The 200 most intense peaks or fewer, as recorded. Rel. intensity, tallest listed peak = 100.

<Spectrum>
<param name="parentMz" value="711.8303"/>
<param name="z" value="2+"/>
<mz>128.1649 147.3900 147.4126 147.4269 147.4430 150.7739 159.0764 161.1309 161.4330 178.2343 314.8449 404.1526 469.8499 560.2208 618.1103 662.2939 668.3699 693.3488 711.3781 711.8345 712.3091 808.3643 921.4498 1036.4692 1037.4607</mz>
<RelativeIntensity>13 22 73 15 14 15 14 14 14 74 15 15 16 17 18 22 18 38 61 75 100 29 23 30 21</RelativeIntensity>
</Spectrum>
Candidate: VSAEDIDKC(+57.02)TER (fairly confident, 90%)
Calculated monoisotopic mass: 1421.6457 Da | Mass error: +0.3 ppm | Observed mass: 1421.646 Da
Explained peaks:
808.3643  y6
921.4498  y7
1036.4692  y8
662.2939  y11^2+
711.8345  p^2+

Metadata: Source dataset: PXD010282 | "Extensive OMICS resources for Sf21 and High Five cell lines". Organisms in this study: Spodoptera frugiperda and Trichoplusia ni. Recorded for this sample: strain: High Five; material: cells; extract: tryptic peptides, high pH reversed-phase prefractionated; method: MaxQuant Andromeda peak list, HCD FTMS. Digest: trypsin. Where isotope peaks gave a fragment's charge, it was converted to its singly charged m/z.